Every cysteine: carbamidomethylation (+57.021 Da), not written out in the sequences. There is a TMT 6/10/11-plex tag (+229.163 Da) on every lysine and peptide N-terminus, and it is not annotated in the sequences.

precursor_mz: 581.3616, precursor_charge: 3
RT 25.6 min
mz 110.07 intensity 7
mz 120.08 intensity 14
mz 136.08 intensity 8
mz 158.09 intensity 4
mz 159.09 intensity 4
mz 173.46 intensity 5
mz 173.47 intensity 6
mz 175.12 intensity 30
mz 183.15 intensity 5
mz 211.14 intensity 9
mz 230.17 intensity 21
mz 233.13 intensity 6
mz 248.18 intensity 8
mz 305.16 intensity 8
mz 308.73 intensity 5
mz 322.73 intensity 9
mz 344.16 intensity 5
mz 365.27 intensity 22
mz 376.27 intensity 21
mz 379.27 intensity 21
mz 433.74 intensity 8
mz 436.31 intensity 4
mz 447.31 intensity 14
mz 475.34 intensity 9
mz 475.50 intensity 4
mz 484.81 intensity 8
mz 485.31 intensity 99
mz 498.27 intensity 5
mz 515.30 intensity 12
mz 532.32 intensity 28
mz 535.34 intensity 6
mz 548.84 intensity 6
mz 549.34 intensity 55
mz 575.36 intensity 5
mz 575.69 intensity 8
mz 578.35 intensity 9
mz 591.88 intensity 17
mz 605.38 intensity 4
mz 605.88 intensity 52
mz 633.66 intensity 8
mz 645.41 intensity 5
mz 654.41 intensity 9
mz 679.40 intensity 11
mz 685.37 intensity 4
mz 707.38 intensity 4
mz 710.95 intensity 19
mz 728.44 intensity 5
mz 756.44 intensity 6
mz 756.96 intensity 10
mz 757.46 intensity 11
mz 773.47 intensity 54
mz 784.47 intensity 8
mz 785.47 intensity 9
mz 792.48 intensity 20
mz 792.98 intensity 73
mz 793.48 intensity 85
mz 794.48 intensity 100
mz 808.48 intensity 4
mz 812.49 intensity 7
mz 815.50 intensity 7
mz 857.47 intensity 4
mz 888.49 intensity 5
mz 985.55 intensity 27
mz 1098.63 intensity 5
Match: GKLPDQIPLFR
Match probability: 0.99
Mods: only the fixed ones; Precursor error: -1.5 ppm; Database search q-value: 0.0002; From protein: Coronin (CTHT_0070970, G0SFI7); Organism: Chaetomium thermophilum; Observed mass: 1741.063 Da; Residues whose order the peaks leave open: none
Explained peaks: [(485.31, "b5(2+)"), (549.34, "b6(2+)"), (773.47, "y6"), (605.88, "b7(2+)"), (175.12, "y1"), (532.32, "y4"), (985.55, "y8"), (230.17, "tag ion"), (379.27, "b3(2+)"), (710.95, "b9(2+)"), (120.08, "immonium F"), (515.30, "y4-17"), (322.73, "b2(2+)"), (654.41, "b8(2+)"), (211.14, "int. LP"), (305.16, "y2-17"), (575.69, "p-17(3+)"), (756.44, "y6-17"), (645.41, "y5"), (575.36, "p-18(3+)"), (183.15, "int. LP-28"), (888.49, "y7"), (1098.63, "y9"), (728.44, "y10(2+)"), (158.09, "y1-17")]

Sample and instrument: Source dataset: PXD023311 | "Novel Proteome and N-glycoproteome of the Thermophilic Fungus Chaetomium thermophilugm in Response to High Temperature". Material from Thermochaetoides thermophila was analysed. Recorded for this sample: strain: CGMCC 3.17990; material: mycelium; medium: CCM medium; time: 3 days growth; temperature: 30, 50 and 55 °C mixed in one TMT set; fraction: 10. The digesting enzyme was trypsin. Data were collected with HCD fragmentation on Q Exactive Plus.